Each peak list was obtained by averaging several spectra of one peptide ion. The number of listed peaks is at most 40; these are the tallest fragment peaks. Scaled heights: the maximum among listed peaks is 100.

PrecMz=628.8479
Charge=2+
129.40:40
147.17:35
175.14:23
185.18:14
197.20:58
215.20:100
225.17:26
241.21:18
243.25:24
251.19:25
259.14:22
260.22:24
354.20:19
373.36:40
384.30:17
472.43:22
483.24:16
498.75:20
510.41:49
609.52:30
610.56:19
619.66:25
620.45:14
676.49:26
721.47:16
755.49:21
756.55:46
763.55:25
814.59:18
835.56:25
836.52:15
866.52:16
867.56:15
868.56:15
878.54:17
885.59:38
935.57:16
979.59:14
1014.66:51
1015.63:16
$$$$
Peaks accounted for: 215.20 a2, 1014.66 y8, 510.41 y4, 756.55 y6, 373.36 y3, 885.59 y7, 147.17 y1, 609.52 y5, 225.17 b2-H2O, 243.25 b2, 260.22 y2, 354.20 b3-H2O, 483.24 b4-H2O, 1015.63 y8+i, 866.52 b7-H2O, 868.56 y7-NH3, 979.59 b8-H2O
Plausible peptides:
* ELEEFVHLLK (firm)
Mods: none; Elemental formula: C59H93N13O17; Backbone bonds with an ion: 8 of 9

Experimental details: The specimen is from Zea mays. Fragmentation method: HCD. Low-resolution MS/MS; allow 0.5 m/z on fragment masses.